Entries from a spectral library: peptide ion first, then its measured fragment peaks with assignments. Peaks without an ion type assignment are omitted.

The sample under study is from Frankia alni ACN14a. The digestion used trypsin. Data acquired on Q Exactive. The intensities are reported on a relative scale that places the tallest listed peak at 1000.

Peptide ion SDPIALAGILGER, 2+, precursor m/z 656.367
143.118 = 37 (int. GI-CO)
157.134 = 74 (int. IA-CO)
171.113 = 29 (int. GI)
175.072 = 43 (a2)
175.119 = 254 (y1)
183.149 = 807 (int. PI-CO)
185.128 = 103 (int. IA)
203.066 = 58 (b2)
211.144 = 374 (int. PI)
256.166 = 27 (int. ALA)
282.110 = 29 (b3-H2O)
282.181 = 464 (int. PIA)
300.119 = 321 (b3)
344.155 = 31 (y3-NH3)
361.182 = 132 (y3)
385.208 = 92 (a4)
395.193 = 32 (b4-H2O)
395.265 = 122 (int. PIAL)
397.210 = 31 (int. DPIA)
413.202 = 87 (b4)
457.241 = 45 (y4-NH3)
466.230 = 66 (b5-H2O)
466.304 = 50 (int. PIALA)
474.267 = 157 (y4)
484.240 = 204 (b5)
555.343 = 84 (y11^2+)
579.317 = 33 (b6-H2O)
587.351 = 92 (y5)
597.323 = 93 (b6)
644.373 = 682 (y6)
650.358 = 27 (b7-H2O)
668.365 = 53 (b7)
715.410 = 736 (y7)
725.388 = 31 (b8)
828.494 = 613 (y8)
899.531 = 1000 (y9)
1012.617 = 154 (y10)
1109.669 = 85 (y11)
Conf.: confident, 99%

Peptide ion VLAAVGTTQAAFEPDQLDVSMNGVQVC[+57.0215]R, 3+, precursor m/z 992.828
213.087 = 101 (int. PD)
213.160 = 122 (b2)
230.113 = 118 (int. TQ)
242.150 = 63 (int. QL)
244.093 = 49 (int. DQ)
277.118 = 49 (int. FE)
284.197 = 161 (b3)
327.239 = 69 (a4)
335.149 = 285 (y2)
341.145 = 394 (int. PDQ)
355.234 = 210 (b4)
426.307 = 45 (a5)
434.218 = 220 (y3)
454.229 = 86 (int. PDQL)
454.303 = 84 (b5)
545.249 = 44 (y4-NH3)
562.276 = 356 (y4)
569.256 = 394 (int. PDQLD)
661.344 = 90 (y5)
668.322 = 76 (int. PDQLDV)
718.367 = 322 (y6)
815.377 = 54 (y7-NH3)
823.475 = 49 (b9-H2O)
832.410 = 474 (y7)
841.485 = 56 (b9)
850.891 = 44 (y15-NH3^2+)
859.403 = 106 (y15^2+)
894.507 = 61 (b10-H2O)
912.516 = 136 (b10)
963.451 = 347 (y8)
983.558 = 118 (b11)
1033.458 = 98 (y9-NH3)
1050.482 = 1000 (y9)
1130.622 = 66 (b12)
1132.528 = 49 (y20^2+)
1149.551 = 334 (y10)
1241.652 = 62 (b13-H2O)
1247.557 = 79 (y11-NH3)
1259.655 = 102 (b13)
1264.578 = 567 (y11)
1377.664 = 177 (y12)
1488.699 = 47 (y13-NH3)
1505.728 = 53 (y13)
1700.787 = 47 (y15-NH3)
1717.805 = 220 (y15)
Conf.: confident, 99%